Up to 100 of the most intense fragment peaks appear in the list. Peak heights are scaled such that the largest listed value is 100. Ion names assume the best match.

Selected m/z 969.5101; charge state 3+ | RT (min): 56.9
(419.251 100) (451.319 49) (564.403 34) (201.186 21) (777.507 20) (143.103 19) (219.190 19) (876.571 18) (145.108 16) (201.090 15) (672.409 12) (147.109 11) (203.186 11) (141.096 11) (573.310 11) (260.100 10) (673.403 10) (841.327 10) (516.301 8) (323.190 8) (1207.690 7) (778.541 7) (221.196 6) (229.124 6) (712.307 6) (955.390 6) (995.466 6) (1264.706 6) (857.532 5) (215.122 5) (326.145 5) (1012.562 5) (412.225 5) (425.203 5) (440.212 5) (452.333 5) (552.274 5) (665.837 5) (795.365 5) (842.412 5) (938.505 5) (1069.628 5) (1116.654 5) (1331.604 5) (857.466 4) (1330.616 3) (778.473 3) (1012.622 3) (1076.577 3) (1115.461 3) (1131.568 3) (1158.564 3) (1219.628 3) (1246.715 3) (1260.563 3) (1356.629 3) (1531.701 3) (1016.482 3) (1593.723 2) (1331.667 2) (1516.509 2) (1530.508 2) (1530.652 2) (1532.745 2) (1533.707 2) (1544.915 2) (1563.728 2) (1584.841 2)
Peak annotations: y1 451.319 | y2 564.403 | y4 777.507 | y5 876.571 | b1 419.251 | b2 516.301 | b4 672.409 | b11 1330.616 | y8-NH3 1246.715
Hits:
- (+304.21)-NPGVGNGDDEAAELMQQVNVLK(+304.21), probability 0.90
Modified residues: an iTRAQ 8-plex tag on the N-terminus and an iTRAQ 8-plex tag on K22 | Calculated mass: 2905.5065 Da | Error: +0.7 ppm | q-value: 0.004 | From protein: Microtubule-associated protein RP/EB family member 1 (MAPRE1, Q15691) | Protein's organism: Homo sapiens | Neutral mass: 2905.508 Da

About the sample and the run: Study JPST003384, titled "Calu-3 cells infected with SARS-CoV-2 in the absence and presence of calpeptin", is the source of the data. Taxon: Homo sapiens. The sample: strain: Calu-3; material: cells. The proteins had been digested by trypsin. The instrument was TripleTOF 5600.